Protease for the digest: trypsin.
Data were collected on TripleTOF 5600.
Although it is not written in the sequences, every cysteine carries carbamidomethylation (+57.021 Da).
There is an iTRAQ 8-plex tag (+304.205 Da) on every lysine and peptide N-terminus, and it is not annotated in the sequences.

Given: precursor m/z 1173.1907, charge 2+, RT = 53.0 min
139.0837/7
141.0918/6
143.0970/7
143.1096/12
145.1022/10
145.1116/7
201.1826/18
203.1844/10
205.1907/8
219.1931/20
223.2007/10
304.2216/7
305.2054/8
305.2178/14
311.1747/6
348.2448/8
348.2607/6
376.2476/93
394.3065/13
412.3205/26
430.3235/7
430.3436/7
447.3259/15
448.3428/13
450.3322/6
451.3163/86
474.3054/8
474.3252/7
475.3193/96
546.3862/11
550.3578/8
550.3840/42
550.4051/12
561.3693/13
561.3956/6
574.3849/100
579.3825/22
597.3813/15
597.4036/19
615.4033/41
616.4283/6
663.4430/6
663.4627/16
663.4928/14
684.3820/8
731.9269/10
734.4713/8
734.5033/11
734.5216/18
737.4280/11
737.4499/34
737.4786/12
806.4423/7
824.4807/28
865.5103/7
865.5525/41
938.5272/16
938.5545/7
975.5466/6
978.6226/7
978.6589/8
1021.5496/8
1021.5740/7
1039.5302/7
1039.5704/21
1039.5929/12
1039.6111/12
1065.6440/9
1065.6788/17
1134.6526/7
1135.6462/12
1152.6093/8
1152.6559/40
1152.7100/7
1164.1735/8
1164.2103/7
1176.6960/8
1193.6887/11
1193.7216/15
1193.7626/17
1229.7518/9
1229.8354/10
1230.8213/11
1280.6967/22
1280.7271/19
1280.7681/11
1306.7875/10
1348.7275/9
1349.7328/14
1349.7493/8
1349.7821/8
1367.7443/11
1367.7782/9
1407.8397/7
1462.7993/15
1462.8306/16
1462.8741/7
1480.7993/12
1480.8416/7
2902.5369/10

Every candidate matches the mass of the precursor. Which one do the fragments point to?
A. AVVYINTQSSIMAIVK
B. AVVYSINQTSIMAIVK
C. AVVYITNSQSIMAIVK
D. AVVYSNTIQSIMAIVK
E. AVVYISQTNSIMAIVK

AVVYSNTIQSIMAIVK (D).

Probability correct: 99%
Fragment matches:
a(1) 348.2607
b(1) 376.2476
a(2) 447.3259
y(1) 451.3163
b(2) 475.3193
a(3) 546.3862
y(2) 550.3840
b(3) 574.3849
y(3) 663.4627
y(4) 734.5033
b(4) 737.4499
b(5) 824.4807
y(5) 865.5525
b(6) 938.5272
y(6) 978.6226
b(7)-H2O 1021.5740
b(7) 1039.5704
y(7) 1065.6788
b(8)-H2O 1134.6526
b(8)-NH3 1135.6462
b(8) 1152.6559
precursor-H2O²⁺ 1164.1735
y(8)-NH3 1176.6960
y(8) 1193.7216
b(9) 1280.7271
y(9) 1306.7875
b(10)-H2O 1349.7328
b(10) 1367.7443
y(10) 1407.8397
b(11)-H2O 1462.8306
b(11) 1480.8416